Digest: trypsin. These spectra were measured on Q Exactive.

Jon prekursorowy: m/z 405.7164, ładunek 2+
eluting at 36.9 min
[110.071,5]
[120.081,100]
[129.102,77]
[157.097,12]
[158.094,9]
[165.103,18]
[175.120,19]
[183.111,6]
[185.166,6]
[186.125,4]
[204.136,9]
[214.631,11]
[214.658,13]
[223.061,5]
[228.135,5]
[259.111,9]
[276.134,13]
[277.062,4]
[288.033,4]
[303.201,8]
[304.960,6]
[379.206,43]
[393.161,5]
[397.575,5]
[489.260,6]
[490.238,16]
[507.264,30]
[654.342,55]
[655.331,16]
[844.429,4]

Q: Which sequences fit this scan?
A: GVFQGFR
Certainty: 98%

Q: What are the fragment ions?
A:
- 175.120: y1
- 379.206: y3
- 507.264: y4
- 654.342: y5
- 157.097: b2
- 158.094: y1-NH3
- 489.260: y4-H2O
- 490.238: y4-NH3
- 129.102: a2
- 276.134: internal FQ
- 120.081: immonium F